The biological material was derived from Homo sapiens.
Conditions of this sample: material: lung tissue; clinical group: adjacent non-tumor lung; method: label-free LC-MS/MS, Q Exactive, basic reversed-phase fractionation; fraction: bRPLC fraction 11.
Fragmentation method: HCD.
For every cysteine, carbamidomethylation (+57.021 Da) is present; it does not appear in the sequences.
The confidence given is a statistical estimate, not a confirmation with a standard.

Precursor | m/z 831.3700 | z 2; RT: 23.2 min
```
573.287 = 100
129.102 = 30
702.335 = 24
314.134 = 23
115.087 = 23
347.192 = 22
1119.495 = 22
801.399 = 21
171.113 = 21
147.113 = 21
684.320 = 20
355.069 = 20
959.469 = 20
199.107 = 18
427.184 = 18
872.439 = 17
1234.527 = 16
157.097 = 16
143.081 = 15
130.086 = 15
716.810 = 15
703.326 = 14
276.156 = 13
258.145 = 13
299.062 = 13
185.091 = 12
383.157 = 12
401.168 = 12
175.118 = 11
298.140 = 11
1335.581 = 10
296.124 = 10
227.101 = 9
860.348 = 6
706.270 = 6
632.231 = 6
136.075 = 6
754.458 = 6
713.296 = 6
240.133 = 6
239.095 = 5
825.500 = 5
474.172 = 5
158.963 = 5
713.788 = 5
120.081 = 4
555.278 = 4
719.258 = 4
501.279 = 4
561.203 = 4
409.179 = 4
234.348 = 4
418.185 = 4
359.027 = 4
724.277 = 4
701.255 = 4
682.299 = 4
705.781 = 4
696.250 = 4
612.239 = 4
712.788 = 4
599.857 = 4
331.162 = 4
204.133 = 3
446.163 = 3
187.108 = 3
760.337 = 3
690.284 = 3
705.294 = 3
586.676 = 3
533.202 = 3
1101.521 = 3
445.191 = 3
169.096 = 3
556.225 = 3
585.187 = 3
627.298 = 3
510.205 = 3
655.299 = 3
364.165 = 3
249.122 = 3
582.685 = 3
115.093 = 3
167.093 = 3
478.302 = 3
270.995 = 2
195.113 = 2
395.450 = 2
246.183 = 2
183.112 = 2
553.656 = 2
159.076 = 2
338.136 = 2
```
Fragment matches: 147.11 y1, 276.16 y2, 347.19 y3, 573.29 y5, 702.34 y6, 801.40 y7, 872.44 y8, 959.47 y9, 1119.50 y10, 1234.53 y11, 1335.58 y12, 716.81 y13 2+, 760.34 y14 2+, 143.08 b1, 129.10 y1-H2O, 130.09 y1-NH3, 258.15 y2-H2O, 555.28 y5-H2O, 684.32 y6-H2O, 115.09 a1, 157.10 internal SP-CO, 159.08 internal SA, 171.11 internal AV, 185.09 internal SP, 199.11 internal PT, 227.10 internal EP, 296.12 internal PTD-H2O, 298.14 internal PEA, 314.13 internal PTD, 401.17 internal SPTD, 427.18 internal EPEA, 632.23 internal PTDCSA
Top candidate: [Carbamyl]-VSPTDCSAVEPEAEK 0.99
Chemical formula: C67H108N18O29S
Theoretical neutral mass: 1660.7250 Da
Protein match: Histidine-rich glycoprotein (HRG, P04196)
Organism: Homo sapiens
Neutral mass: 1660.725 Da
Order taken from the database: P11-E12